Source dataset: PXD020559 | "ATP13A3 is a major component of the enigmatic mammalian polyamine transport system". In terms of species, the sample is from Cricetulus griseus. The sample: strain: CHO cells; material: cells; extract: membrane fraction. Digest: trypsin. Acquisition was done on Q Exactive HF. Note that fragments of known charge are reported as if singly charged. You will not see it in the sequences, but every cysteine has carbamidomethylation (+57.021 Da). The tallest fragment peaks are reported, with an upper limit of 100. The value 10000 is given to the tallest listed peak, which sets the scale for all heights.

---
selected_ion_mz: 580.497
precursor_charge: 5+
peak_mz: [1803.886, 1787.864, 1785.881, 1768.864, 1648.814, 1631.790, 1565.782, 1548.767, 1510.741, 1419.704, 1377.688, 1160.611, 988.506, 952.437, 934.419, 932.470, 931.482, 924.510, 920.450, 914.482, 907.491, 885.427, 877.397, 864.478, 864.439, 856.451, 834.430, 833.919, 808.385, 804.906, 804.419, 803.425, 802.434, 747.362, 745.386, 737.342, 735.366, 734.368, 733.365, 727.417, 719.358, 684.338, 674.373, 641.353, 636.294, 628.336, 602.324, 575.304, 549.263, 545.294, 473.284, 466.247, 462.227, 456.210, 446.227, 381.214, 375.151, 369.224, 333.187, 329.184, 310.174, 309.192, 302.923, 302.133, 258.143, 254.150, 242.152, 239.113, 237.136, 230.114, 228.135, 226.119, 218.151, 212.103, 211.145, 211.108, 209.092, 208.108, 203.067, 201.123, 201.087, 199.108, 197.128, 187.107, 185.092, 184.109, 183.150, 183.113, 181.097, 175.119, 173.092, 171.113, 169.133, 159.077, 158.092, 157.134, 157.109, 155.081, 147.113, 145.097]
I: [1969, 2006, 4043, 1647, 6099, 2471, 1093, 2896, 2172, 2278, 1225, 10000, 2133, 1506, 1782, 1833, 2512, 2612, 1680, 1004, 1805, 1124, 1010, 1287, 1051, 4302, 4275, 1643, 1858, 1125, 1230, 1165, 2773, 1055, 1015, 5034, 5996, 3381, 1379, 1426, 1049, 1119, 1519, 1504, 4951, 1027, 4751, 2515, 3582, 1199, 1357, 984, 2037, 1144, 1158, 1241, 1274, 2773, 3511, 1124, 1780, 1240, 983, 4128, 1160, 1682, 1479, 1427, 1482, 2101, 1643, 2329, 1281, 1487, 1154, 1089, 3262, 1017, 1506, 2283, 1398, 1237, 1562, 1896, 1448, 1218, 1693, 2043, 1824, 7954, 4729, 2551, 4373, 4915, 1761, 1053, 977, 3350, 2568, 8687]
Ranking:
#1 TASDVVQPTPVHTQGQVNDENRRPPR, probable, 90%
Calculated mass: 2897.4492 Da; Share of listed intensity explained: 28%; Bonds covered: 10 of 25; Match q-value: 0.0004; Observed mass: 2897.449 Da; Order not fixed by the main ion series: T1-A2, S3-D4, V5-Q7, P8-V11, G15-D19, E20-R23
Peak annotations:
a2	145.097
b2-H2O	155.081
y1-H2O	157.109
y1-NH3	158.092
b2	173.092
y1	175.119
SDV internal	302.133
y3	369.224
b4	375.151
b5-H2O	456.210
y12++	719.358
y19+++	733.365
y14++	833.919
b17-H2O++	864.439
y7-NH3	907.491
y7	924.510
y12-H2O	1419.704
y13-NH3	1548.767
y13	1565.782
y14-H2O	1648.814
y15-H2O	1785.881
y15	1803.886